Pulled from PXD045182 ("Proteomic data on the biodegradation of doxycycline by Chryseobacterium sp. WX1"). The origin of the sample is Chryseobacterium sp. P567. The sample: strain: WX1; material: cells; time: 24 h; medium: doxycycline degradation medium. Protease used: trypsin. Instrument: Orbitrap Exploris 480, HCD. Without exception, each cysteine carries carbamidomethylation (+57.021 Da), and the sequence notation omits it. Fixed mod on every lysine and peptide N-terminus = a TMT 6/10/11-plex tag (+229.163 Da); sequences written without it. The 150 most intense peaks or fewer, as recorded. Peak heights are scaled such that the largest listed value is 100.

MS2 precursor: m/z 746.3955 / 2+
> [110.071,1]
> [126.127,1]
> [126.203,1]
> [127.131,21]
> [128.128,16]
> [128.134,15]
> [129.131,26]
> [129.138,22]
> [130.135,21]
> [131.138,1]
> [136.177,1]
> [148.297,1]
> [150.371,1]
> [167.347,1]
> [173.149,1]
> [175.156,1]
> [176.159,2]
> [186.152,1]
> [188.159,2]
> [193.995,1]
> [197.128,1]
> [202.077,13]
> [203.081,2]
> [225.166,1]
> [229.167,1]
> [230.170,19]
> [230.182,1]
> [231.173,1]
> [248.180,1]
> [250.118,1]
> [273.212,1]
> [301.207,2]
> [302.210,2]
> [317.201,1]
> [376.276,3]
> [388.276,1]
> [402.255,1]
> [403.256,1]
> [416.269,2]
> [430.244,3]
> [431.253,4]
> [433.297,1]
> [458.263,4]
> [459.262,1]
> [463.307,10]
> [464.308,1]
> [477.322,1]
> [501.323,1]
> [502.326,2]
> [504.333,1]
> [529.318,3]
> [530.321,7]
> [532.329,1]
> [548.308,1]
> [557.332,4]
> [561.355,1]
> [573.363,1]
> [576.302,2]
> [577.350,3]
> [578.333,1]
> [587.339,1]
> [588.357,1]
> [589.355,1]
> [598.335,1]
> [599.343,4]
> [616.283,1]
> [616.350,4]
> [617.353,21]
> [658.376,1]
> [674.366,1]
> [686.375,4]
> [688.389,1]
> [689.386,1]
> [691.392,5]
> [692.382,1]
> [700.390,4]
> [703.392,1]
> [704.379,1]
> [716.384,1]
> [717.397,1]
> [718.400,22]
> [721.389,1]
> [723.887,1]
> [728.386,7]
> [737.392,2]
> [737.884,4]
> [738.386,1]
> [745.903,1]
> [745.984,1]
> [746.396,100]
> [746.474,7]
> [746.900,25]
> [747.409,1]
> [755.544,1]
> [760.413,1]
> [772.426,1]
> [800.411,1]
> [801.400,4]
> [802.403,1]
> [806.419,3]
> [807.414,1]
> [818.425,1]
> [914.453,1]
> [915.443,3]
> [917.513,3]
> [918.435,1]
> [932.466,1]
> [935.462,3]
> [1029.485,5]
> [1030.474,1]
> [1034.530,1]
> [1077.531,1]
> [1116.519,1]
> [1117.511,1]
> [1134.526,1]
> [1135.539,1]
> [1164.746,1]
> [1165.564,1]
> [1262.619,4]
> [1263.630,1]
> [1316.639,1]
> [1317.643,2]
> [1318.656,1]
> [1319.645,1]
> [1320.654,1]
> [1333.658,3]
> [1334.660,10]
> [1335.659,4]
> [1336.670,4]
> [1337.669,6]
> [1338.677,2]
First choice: PMVEDNNSK
ID confidence: 99%
PTMs: only the fixed ones
Chemical formula: C57[13C]8H108N14[15N]2O21S
Share of listed intensity explained: 63%
Cleavages seen: 8 of 8
Residues whose order the peaks leave open: none
Peak annotations: 376.276: y1; 463.307: y2; 577.350: y3; 691.392: y4; 806.419: y5; 935.462: y6; 1034.530: y7; 1165.564: y8; 458.263: b2; 557.332: b3; 686.375: b4; 801.400: b5; 915.443: b6; 1029.485: b7; 1116.519: b8; 674.366: y4-NH3; 918.435: y6-NH3; 658.376: a4; 737.392: precursor-H2O^2+; 737.884: precursor-NH3^2+; 746.396: precursor^2+; 230.170: cleaved tag; 126.127: reporter ion; 127.131: reporter ion; 128.128: reporter ion; 128.134: reporter ion; 129.131: reporter ion; 129.138: reporter ion; 130.135: reporter ion; 131.138: reporter ion; 231.173: cleaved tag isotope; 464.308: y2 isotope; 738.386: precursor-NH3^2+ isotope; 746.900: precursor^2+ isotope; 802.403: b5 isotope